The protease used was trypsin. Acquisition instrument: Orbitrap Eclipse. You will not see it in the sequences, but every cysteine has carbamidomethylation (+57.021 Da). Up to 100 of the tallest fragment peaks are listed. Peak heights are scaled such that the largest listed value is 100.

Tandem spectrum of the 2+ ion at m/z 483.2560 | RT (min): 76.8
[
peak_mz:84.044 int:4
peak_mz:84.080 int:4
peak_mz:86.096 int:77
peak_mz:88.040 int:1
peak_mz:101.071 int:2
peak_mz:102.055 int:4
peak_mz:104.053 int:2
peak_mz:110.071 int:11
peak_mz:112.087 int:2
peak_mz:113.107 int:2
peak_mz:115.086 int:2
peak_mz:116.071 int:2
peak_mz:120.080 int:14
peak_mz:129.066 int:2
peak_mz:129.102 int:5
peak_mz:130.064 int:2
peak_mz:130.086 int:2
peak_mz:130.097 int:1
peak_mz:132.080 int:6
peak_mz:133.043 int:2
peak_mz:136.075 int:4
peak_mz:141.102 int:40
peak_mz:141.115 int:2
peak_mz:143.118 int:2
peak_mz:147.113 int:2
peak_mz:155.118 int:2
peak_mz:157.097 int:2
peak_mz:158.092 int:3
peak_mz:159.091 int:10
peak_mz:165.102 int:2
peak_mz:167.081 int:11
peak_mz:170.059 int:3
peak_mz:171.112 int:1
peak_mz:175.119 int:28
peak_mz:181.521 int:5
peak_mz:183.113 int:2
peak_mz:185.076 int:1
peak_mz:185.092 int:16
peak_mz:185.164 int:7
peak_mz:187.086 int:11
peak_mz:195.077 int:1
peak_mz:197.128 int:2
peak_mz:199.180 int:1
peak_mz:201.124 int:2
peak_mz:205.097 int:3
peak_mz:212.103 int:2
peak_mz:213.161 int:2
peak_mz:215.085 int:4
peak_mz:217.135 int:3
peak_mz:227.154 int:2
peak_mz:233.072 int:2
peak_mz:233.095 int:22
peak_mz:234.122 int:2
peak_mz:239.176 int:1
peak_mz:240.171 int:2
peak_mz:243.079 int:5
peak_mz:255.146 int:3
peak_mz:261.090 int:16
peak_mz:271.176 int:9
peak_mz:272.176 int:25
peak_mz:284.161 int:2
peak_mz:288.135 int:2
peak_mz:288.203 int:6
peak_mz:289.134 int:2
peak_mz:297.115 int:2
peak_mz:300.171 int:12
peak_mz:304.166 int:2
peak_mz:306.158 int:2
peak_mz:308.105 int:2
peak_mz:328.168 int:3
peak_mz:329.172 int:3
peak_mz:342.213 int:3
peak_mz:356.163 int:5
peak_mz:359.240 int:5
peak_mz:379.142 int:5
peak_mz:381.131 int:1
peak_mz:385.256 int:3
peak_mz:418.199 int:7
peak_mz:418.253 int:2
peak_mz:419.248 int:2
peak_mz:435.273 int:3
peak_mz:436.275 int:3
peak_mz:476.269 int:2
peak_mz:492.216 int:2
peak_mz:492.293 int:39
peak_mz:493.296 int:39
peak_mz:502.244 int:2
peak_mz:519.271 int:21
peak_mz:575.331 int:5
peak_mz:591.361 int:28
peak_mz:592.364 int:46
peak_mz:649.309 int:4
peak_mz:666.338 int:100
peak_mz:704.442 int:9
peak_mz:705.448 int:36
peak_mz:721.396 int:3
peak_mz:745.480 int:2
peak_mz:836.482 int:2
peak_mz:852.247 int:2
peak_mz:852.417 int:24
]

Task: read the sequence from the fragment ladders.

The uncharged mass of the precursor at m/z 483.2560 (2+) is 964.497 Da.

y series read C-terminus first; origin at water plus a proton (19.018):
y1 175.119: +156.101 = R
y2 288.203: +113.084 = L/I
y3 359.240: +71.037 = A
y4 519.271: +160.031 = C(+57.02)
y5 666.338: +147.067 = F
y6 852.417: +186.079 = W
What remains between the final y ion and the whole peptide (MH+)? 113.09 = L/I

matched_peptide = LWFCALR; calculated_mass = 964.495 Da. The mass differences alone cannot distinguish L from I.

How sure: very high
What each peak is: 86.096 (imm L/I), 112.087 (imm R-NH3), 120.080 (imm F), 133.043 (imm C(cam)), 158.092 (y1-NH3), 159.091 (imm W), 175.119 (y1), 271.176 (y2-NH3), 272.176 (a2), 288.203 (y2), 300.171 (b2), 308.105 (int(FC)), 342.213 (y3-NH3), 359.240 (y3), 379.142 (int(FCA)), 418.199 (y6-NH3++), 502.244 (y4-NH3), 519.271 (y4), 649.309 (y5-NH3), 666.338 (y5), 852.417 (y6)
Another precursor seems to contribute: EMIVGFLR/2 at m/z 482.77, with 261.090 (b2), 435.273 (y3), 492.293 (y4), 591.361 (y5), 704.442 (y6)